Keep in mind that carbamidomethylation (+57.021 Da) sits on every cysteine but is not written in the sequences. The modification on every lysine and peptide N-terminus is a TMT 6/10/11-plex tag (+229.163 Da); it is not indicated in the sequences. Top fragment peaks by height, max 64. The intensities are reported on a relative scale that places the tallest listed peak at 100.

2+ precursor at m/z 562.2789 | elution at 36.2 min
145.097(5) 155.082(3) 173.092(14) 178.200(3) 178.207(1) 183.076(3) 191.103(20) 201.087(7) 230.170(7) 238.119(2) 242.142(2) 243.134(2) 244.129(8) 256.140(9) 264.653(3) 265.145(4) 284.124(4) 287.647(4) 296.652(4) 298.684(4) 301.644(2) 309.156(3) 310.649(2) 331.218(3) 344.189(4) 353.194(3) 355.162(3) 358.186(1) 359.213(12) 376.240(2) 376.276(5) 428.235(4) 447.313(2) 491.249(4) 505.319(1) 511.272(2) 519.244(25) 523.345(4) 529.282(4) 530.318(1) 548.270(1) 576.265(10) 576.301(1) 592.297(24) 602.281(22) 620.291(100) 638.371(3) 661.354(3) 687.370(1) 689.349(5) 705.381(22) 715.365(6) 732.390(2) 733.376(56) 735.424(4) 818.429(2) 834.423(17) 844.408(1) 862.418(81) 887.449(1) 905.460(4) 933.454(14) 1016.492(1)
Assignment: ECTIEATA (very strong)
Mods: only the fixed ones
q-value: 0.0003
Organism: Mus musculus
Interpreted peaks: b3 at 620.291; b5 at 862.418; b4 at 733.376; b2 at 519.244; a3 at 592.297; b3-H2O at 602.281; a4 at 705.381; y2 at 191.103; a5 at 834.423; b6 at 933.454; y2-H2O at 173.092; b1 at 359.213; y3-H2O at 244.129; int. EA at 201.087; tag ion at 230.170; b4-H2O at 715.365; a2 at 491.249; a6 at 905.460; int. EA-H2O at 183.076; a1 at 331.218; int. IE at 243.134; b7-H2O at 1016.492; b5-H2O at 844.408

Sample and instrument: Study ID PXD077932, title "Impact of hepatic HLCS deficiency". The origin of the sample is Mus musculus. Experimental condition: run type: fraction series; material: liver; genotype: Hlcs floxed; time: 24 h fasted; tmt mix: eGFP-injected control and iCre-injected Hlcs liver knockout; fraction: 16. Digestion enzyme: trypsin. Instrument = Orbitrap Fusion Lumos; fragmentation = HCD.